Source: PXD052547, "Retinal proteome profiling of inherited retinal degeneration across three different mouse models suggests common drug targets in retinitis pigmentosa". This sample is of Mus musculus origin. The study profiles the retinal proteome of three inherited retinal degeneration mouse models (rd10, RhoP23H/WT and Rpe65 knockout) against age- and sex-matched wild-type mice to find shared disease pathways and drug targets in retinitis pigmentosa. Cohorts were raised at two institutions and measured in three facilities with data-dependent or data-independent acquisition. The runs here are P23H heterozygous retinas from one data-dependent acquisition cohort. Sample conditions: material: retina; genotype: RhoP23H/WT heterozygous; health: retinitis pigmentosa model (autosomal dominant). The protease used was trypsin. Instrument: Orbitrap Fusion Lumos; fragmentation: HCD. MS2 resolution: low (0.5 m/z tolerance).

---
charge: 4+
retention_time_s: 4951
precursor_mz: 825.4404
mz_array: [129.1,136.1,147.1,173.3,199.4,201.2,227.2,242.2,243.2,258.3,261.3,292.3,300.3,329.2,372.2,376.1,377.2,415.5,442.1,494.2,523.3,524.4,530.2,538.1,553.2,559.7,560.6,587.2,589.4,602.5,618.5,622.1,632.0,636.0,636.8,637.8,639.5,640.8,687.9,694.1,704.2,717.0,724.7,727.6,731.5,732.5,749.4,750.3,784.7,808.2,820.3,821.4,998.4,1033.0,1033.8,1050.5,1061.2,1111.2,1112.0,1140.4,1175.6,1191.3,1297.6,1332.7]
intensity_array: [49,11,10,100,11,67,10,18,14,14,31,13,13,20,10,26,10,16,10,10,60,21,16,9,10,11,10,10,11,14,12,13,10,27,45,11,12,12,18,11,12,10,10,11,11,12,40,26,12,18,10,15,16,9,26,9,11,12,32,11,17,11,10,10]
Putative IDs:
* SIVDYKPSLDLLEQQHQLIQEALIFDNK with an M+1 precursor, 0.70
* SIVDYKPSLDLLEQQHQLIQ(+0.98)EALIFDNK, 0.05
* none of these, 0.25
The extra dalton could be deamidation or an isotope peak.
Fragment ions, taking the likeliest candidate: 129.1 -> y(1)-H2O, 136.1 -> imm. Y, 147.1 -> y(1), 173.3 -> a(2), 201.2 -> b(2), 261.3 -> y(2), 300.3 -> b(3), 376.1 -> y(3), 415.5 -> b(4), 523.3 -> y(4), 524.4 -> y(4)+i, 618.5 -> y(5)-H2O, 636.8 -> y(5), 637.8 -> y(5)+i, 727.6 -> y(18)(3+), 731.5 -> y(6)-H2O, 732.5 -> y(6)-NH3, 749.4 -> y(6), 998.4 -> b(17)(2+), 1111.2 -> b(19)(2+), 1175.6 -> b(20)(2+)